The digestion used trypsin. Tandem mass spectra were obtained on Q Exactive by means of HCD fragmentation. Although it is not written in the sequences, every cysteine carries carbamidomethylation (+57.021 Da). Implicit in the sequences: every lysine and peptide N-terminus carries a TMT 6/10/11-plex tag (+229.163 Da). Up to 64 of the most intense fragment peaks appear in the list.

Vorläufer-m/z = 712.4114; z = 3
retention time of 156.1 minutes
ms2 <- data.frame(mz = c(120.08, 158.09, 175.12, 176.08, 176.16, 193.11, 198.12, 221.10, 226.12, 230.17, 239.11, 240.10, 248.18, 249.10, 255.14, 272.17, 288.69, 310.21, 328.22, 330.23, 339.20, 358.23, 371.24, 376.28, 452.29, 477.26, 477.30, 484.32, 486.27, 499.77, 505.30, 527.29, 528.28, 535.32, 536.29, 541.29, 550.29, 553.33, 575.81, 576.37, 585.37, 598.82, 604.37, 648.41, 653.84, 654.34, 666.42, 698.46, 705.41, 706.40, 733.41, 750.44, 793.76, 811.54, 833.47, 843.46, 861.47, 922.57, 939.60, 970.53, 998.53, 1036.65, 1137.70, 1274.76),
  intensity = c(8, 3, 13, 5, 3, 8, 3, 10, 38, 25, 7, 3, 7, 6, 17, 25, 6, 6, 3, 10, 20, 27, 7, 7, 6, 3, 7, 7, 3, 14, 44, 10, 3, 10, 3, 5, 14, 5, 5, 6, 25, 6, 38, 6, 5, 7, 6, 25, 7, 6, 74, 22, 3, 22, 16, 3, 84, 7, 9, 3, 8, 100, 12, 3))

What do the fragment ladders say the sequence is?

Precursor record: m/z 712.4114 | charge 3+ | neutral mass 2134.212 Da.

The y ladder begins at 19.018 (water plus a proton) and is read from the C-terminus:
y1 175.12: +156.10 = R
y2 272.17: +97.05 = P
y3 371.24: +99.07 = V
y4 484.32: +113.08 = L/I
y5 585.37: +101.05 = T
y6 698.46: +113.09 = L/I
y7 811.54: +113.08 = L/I
y8 939.60: +128.06 = Q
y9 1036.65: +97.05 = P
y10 1137.70: +101.05 = T
y11 1274.76: +137.06 = H
Interval from the last y ion to the full peptide (MH+): 860.46 = a gap of unknown composition

Take a proton (1.007) as the start and read the b series from the N-terminus:
b1 358.23: +357.22 = Q with the terminal +229.16
b2 505.30: +147.07 = F
b3 604.37: +99.07 = V
b4 733.41: +129.04 = E
b5 861.47: +128.06 = Q
b6 998.53: +137.06 = H

Peptide: QFVEQHTPQLLTLVPR | calculated mass: 2134.210 Da. The steps do not tell L from I, so the letters chosen there are not shown by the ladders.

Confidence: 99%
Assigned peaks: y(9)+ 1036.65 | b(5)+ 861.47 | b(4)+ 733.41 | b(2)+ 505.30 | b(3)+ 604.37 | int PQ 226.12 | b(1)+ 358.23 | tag ion 230.17 | y(5)+ 585.37 | y(6)+ 698.46 | y(2)+ 272.17 | y(7)+ 811.54 | int PQL 339.20 | y(2)-NH3+ 255.14 | a(5)+ 833.47 | b(6)++ 499.77 | b(7)++ 550.29 | y(1)+ 175.12 | y(10)+ 1137.70 | int HT-H2O 221.10 | a(1)+ 330.23 | y(8)+ 939.60 | b(6)+ 998.53 | F immonium 120.08 | b(9)-H2O++ isotope 654.34 | y(3)+ 371.24 | y(8)-NH3+ 922.57 | y(4)+ 484.32 | a(2)+ 477.30 | int HT 239.11 | a(4)+ 705.41 | a(3)+ 576.37 | precursor-H2O+++ 706.40 | int PQLL 452.29 | int LVP 310.21 | int PQLLTL 666.42 | b(8)++ 598.82 | b(9)-H2O++ 653.84 | b(7)-H2O++ 541.29 | int PQLLT 553.33 | int PQ-CO 198.12 | a(6)+ 970.53 | y(11)+ 1274.76 | b(5)-H2O+ 843.46 | y(1)-NH3+ 158.09 | int LLT 328.22